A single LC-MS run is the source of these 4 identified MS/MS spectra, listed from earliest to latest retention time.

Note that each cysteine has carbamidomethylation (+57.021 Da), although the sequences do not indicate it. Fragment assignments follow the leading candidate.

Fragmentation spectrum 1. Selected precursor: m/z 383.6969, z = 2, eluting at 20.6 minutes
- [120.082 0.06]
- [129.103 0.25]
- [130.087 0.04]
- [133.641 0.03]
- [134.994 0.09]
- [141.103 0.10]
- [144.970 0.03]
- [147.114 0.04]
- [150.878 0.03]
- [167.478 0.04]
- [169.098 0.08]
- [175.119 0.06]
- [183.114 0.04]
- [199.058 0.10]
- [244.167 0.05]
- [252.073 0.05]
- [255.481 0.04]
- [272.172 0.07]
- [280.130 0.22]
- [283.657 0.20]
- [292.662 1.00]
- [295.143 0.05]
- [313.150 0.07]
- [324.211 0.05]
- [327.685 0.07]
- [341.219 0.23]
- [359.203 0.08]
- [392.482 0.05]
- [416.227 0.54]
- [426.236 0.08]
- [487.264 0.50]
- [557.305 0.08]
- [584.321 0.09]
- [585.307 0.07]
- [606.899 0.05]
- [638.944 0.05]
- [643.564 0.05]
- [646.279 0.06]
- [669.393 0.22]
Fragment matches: y6++ = 292.662; y4 = 416.227; y5 = 487.264; b3 = 280.130; y6-H2O++ = 283.657; int(AP-CO) = 141.103; y6 = 584.321; y3 = 359.203; int(AP) = 169.098; y2 = 272.172; int(PAGS) = 313.150; y1 = 175.119
Suggested sequence: (-17.03)-QAPAGSPR [near certain]
Modified residues: cyclisation to pyroglutamate on the N-terminus; Chemical formula: C32H51N11O11; Explained intensity: 60%

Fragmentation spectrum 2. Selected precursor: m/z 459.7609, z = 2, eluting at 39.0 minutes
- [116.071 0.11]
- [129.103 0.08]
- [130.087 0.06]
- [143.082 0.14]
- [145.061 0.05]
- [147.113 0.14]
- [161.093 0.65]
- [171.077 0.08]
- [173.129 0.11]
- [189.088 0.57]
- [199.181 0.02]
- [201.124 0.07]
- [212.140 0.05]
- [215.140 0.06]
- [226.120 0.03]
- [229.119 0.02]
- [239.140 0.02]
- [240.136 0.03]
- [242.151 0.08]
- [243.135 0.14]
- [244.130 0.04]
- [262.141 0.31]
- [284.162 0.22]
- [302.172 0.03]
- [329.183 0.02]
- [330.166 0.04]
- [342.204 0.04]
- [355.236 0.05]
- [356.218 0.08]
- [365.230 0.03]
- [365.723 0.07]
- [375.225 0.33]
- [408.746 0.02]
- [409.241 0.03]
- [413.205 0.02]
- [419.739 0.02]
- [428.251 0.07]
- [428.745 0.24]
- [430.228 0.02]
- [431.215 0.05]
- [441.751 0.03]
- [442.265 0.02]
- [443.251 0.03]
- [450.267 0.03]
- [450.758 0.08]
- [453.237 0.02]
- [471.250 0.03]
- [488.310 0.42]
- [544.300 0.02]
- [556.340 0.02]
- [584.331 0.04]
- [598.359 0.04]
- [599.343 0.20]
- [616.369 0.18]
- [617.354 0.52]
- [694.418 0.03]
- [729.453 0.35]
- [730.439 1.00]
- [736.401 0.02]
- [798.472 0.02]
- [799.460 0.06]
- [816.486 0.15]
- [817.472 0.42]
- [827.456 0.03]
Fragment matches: y6 = 730.439; a2 = 161.093; b2 = 189.088; y5 = 617.354; y4 = 488.310; y7 = 817.472; y3 = 375.225; y2 = 262.141; b3-H2O = 284.162; y5-H2O = 599.343; y1 = 147.113; int(LQ(+0.98)) = 243.135; int(SL-CO) = 173.129; y1-H2O = 129.103; prec-H2O++ = 450.758; b2-H2O = 171.077; int(LQ(+0.98)I) = 356.218; int(SL) = 201.124; y6++ = 365.723; y7-H2O = 799.460; y1-NH3 = 130.087; int(LQ(+0.98)-CO) = 215.140; b4 = 431.215; y2-H2O = 244.130; int(SLQ(+0.98)) = 330.166; int(ILD) = 342.204; int(SLQ(+0.98)I) = 443.251; b3 = 302.172; y7++ = 409.241; int(Q(+0.98)ILD) = 471.250; b4-H2O = 413.205; int(LD) = 229.119; b5 = 544.300
Suggested sequence: TSLQ(+0.98)ILDK [very likely]
Modified residues: deamidation on Q4; Chemical formula: C40H71N9O15; Explained intensity: 76%

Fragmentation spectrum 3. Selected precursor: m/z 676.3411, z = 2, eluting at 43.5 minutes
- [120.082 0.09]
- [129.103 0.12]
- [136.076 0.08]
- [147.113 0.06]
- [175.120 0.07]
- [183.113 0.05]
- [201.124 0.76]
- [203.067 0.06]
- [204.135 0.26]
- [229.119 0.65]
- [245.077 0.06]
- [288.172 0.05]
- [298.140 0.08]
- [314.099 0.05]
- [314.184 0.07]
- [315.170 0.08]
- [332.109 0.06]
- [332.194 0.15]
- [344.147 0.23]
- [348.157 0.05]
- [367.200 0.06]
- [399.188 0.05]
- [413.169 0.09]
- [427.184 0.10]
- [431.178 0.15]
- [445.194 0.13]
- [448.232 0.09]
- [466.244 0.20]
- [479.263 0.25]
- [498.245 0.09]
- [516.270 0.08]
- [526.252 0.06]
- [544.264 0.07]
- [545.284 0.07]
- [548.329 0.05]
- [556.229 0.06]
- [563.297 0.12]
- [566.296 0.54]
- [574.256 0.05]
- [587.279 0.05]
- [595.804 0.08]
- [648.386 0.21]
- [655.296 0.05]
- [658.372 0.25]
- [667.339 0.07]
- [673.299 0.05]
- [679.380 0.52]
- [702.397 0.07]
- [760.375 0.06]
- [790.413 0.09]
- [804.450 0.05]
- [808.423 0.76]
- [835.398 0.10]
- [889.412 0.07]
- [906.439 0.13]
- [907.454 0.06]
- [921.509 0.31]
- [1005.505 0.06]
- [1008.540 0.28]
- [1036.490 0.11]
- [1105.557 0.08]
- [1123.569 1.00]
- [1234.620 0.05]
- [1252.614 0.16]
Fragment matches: y10 = 1123.569; y7 = 808.423; a2 = 201.124; b2 = 229.119; y5 = 566.296; y6 = 679.380; y8 = 921.509; y9 = 1008.540; y2 = 204.135; y4 = 479.263; b3 = 344.147; y11 = 1252.614; y3 = 332.194; b4 = 431.178; int(EDSL) = 445.194; y1-H2O = 129.103; imm F = 120.082; b4-H2O = 413.169; y7-H2O = 790.413; a5 = 516.270; y3-NH3 = 315.170; y10-H2O = 1105.557; b5 = 544.264; prec-H2O++ = 667.339; y3-H2O = 314.184; b5-H2O = 526.252; y1 = 147.113; int(ED) = 245.077; int(EDS) = 332.109; int(DS) = 203.067; int(EDS-H2O) = 314.099; b6-H2O = 655.296
Suggested sequence: VEDSLELSFQGK [near certain]
Modified residues: none; Chemical formula: C59H94N14O22; Explained intensity: 73%

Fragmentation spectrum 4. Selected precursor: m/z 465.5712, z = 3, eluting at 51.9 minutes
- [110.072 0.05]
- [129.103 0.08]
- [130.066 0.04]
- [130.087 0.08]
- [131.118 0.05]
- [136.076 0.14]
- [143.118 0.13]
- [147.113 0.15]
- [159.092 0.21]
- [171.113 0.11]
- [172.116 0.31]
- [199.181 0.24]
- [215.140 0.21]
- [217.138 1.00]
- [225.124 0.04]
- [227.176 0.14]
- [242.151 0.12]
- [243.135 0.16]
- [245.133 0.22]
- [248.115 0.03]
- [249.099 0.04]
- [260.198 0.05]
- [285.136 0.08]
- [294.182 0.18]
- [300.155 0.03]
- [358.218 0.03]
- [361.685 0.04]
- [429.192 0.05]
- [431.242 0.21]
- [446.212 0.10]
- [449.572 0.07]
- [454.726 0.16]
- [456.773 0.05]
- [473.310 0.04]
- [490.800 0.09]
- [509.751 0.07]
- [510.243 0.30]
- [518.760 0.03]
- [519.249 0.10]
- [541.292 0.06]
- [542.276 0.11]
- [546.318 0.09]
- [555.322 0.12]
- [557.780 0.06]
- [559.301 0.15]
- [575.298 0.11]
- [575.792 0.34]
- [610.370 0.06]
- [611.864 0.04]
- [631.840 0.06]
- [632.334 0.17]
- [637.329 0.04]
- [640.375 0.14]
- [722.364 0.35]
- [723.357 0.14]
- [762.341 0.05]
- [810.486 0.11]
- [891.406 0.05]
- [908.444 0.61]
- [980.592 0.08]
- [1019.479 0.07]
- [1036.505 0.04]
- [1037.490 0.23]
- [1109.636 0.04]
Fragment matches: a2 = 217.138; y6 = 908.444; y5 = 722.364; y8++ = 575.792; int(LL-CO) = 199.181; y7 = 1037.490; b2 = 245.133; int(LQ(+0.98)-CO) = 215.140; imm W = 159.092; y3 = 431.242; y2 = 294.182; y9++ = 632.334; int(LQ(+0.98)) = 243.135; y6++ = 454.726; y4 = 559.301; y1 = 147.113; imm Y = 136.076; int(LL) = 227.176; y4-NH3 = 542.276; y6-NH3++ = 446.212; y7++ = 519.249; y1-H2O = 129.103; int(HF) = 285.136; y1-NH3 = 130.087; y4-H2O = 541.292; int(YQH) = 429.192; imm H = 110.072; y5++ = 361.685; b3 = 358.218
Suggested sequence: MLLQ(+0.98)WYQHFK [near certain]
Modified residues: deamidation on Q4; Chemical formula: C68H95N15O15S; Explained intensity: 66%

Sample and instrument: Species of origin: Homo sapiens. The proteins underwent trypsin digestion. Ions fragmented via HCD.